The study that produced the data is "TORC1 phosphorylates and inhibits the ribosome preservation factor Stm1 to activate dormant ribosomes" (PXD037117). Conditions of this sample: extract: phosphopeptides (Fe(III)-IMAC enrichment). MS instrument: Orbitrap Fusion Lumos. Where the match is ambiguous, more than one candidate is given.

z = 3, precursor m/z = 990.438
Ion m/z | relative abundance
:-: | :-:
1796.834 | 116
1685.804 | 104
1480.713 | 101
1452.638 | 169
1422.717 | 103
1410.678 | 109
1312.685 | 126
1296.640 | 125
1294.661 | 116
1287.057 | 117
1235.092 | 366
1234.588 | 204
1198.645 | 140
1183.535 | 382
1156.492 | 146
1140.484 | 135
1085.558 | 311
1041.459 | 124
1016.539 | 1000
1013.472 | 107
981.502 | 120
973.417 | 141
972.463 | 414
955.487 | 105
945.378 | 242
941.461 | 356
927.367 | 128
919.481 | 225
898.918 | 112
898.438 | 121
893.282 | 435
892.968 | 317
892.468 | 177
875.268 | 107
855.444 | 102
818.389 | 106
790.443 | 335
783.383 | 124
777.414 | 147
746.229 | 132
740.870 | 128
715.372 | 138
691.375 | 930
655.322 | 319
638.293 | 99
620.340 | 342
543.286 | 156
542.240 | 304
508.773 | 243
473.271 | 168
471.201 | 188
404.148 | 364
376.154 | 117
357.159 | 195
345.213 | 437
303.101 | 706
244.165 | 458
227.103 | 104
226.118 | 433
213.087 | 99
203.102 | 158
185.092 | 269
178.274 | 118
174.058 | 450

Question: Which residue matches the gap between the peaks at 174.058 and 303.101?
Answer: Between the peaks lies a gap of 129.043, matching glutamate (E), for which the residue mass is 129.043.

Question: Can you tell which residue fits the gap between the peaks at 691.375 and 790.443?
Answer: That is a gap of 99.068, so it matches valine (V) (residue mass 99.068).

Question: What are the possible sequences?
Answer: (+42.01)-METPQMNAIQEEDNLS(+79.97)PEVAFQTPK (prob. 99%)

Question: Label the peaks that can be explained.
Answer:
244.165 y2 +PK
345.213 y3 +T
473.271 y4 +Q
620.340 y5 +F
691.375 y6 +A
790.443 y7 +V
919.481 y8 +E
1016.539 y9 +P
508.773 y9²⁺
1183.535 y10 +S(+79.97)
174.058 b1 +(+42.01)-M
303.101 b2 +E
404.148 b3 +T
945.378 b8
1085.558 y10-H3PO4
543.286 y10-H3PO4²⁺
1198.645 y11-H3PO4
1312.685 y12-H3PO4
1685.804 y15-H3PO4
1234.588 y22-H3PO4²⁺
927.367 b8-H2O
376.154 a3
226.118 internal PQ
227.103 internal PE
357.159 internal PQM
471.201 internal PQMN
542.240 internal PQMNA
655.322 internal PQMNAI
1235.092 y22-H3PO4²⁺ M+1

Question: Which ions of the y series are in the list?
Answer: y2, y3, y4, y5, y6, y7, y8, y9 and y10.

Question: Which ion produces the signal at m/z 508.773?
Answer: Assignment for m/z 508.773: y9²⁺, i.e. the last 9 residues (PEVAFQTPK), charge 2+.

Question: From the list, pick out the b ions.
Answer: b1, b2, b3 and b8.